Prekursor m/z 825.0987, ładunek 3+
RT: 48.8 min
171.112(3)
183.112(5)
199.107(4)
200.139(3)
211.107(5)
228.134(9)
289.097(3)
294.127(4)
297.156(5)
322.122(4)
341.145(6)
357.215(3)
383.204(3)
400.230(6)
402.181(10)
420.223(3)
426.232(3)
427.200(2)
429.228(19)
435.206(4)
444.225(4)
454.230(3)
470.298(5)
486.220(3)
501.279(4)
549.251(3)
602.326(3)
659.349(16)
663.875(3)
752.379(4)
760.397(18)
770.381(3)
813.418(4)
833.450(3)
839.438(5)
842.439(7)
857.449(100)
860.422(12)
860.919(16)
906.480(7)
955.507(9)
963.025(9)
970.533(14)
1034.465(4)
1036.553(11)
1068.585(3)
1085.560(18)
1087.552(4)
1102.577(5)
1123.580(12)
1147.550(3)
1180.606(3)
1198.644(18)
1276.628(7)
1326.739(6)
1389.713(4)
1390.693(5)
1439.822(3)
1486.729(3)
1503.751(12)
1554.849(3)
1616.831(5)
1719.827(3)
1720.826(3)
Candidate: LNC(pam)FLEQDLKLDIPTGTTPQR
Assignment confidence: 90%
Mods: propionamide on C3
Formula: C108H177N29O35S
Mass error: +2.4 ppm
Intensity explained: 77%
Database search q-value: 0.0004
Source protein: Kinesin-like protein KIF11 (KIF11, P52732)
Observed mass: 2472.274 Da
Order not shown by the fragments: E6-Q7, P19-R21
Fragment matches: 400.230 y3, 501.279 y4, 602.326 y5, 659.349 y6, 760.397 y7, 857.449 y8, 429.228 y8++, 970.533 y9, 1085.560 y10, 1198.644 y11, 1326.739 y12, 663.875 y12++, 1439.822 y13, 1554.849 y14, 906.480 y16++, 963.025 y17++, 1036.553 y18++, 1123.580 y19++, 1180.606 y20++, 228.134 b2, 402.181 b3, 549.251 b4, 1034.465 b8, 1147.550 b9, 1503.751 b12, 752.379 b12++, 1616.831 b13, 383.204 y3-NH3, 839.438 y8-H2O, 420.223 y8-H2O++, 833.450 y15-NH3++, 211.107 b2-NH3, 1486.729 b12-NH3, 200.139 a2, 171.112 int. PT-CO, 199.107 int. PT, 289.097 int. NC(pam), 294.127 int. C(pam)F-CO, 322.122 int. C(pam)F, 357.215 int. DLK, 435.206 int. C(pam)FL, 470.298 int. DLKL, 486.220 int. LEQD

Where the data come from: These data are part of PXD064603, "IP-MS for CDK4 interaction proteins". Source species: Homo sapiens. Sample details: strain: HEK-293T; material: cells; genotype: Flag empty vector; treatment: anti-Flag immunoprecipitation; time: 48 h after transfection; extract: Flag M2-agarose pull-down, SDS-PAGE. Proteolysis: trypsin. How were the spectra acquired? On Orbitrap Fusion Lumos, using HCD.